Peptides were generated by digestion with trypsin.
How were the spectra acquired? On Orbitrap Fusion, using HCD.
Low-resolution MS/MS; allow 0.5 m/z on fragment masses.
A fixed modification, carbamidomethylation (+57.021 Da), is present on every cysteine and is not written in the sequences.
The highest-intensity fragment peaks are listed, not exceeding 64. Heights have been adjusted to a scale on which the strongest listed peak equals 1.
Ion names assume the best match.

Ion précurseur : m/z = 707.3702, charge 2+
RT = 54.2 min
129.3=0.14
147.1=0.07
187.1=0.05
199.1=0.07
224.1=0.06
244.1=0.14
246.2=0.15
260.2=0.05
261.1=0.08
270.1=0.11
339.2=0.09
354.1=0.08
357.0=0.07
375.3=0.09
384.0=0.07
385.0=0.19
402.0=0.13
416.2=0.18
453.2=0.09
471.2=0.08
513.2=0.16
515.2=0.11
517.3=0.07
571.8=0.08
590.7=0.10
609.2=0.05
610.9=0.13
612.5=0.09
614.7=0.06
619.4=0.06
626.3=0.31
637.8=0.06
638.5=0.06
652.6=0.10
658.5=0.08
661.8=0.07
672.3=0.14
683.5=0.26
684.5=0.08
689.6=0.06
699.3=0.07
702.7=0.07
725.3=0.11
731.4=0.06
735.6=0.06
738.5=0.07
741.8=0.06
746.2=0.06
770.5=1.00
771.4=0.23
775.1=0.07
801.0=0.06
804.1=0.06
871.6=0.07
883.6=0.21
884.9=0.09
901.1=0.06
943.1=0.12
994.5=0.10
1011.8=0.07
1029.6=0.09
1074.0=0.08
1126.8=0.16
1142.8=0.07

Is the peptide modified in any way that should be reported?
Modifications to report: none.

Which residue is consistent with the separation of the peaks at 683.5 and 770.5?
The gap equals 87.0 and corresponds to serine (S), which has a residue mass of 87.0.

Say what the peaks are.
- 246.2: y2 +AR
- 416.2: y4 +GI
- 626.3: y6 +PI
- 683.5: y7 +G
- 770.5: y8 +S
- 883.6: y9 +L
- 1011.8: y10 +Q
- 1126.8: y11 +D
- 731.4: b7
- 994.5: y10-NH3
- 199.1: b2-H2O
- 270.1: b3-H2O
- 385.0: b4-H2O
- 513.2: b5-H2O
- 260.2: a3
- 375.3: a4
- 684.5: y7 isotope

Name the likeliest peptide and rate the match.
1. ESADQLSGPIGIAR	high

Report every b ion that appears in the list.
b7.